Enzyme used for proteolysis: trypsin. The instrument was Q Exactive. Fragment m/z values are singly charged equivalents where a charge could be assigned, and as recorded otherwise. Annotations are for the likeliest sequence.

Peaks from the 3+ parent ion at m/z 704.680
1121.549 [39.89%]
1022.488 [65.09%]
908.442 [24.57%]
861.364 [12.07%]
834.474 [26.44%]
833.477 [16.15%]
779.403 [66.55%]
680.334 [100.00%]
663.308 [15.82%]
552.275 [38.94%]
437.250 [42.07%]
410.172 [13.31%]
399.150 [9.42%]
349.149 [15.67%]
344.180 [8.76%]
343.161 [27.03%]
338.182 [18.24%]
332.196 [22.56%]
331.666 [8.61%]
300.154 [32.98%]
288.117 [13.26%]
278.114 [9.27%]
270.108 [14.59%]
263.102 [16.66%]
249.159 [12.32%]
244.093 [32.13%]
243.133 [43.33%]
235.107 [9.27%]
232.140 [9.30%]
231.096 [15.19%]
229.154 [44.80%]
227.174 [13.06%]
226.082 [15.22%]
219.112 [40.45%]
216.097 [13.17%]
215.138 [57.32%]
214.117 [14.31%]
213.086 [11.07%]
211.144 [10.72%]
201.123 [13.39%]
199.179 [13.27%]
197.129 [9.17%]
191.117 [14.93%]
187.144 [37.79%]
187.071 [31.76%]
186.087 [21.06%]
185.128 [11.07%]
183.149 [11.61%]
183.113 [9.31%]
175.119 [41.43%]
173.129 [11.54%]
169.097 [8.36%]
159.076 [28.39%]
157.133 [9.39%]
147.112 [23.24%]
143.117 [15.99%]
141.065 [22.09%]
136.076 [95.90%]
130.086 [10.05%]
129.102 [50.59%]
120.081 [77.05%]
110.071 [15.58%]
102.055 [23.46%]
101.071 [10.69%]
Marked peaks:
175.12 y1
338.18 y2
437.25 y3
552.28 y4
680.33 y5
779.40 y6
908.44 y7
1022.49 y8
1121.55 y9
187.07 b2
288.12 b3
663.31 y5-NH3
331.67 y5-H2O^2+
270.11 b3-H2O
399.15 b4-H2O
861.36 b8-NH3
159.08 a2
157.13 LA-CO internal
185.13 LA internal
186.09 AN internal
213.09 ET-H2O internal
214.12 VN internal
215.14 EL-CO internal
216.10 NE-CO internal
226.08 NE-H2O internal
231.10 ET internal
243.13 EL internal
244.09 NE internal
278.11 NY internal
343.16 VNE internal
344.18 TEL internal
349.15 ANY internal
101.07 immonium Q
102.06 immonium E
136.08 immonium Y
Putative IDs:
  GETELANYIVNEVQDVYR [99%]
Mods: none
Elemental formula: C92H142N24O33
Calculated monoisotopic mass: 2111.0171 Da
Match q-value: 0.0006
Precursor neutral mass: 2111.018 Da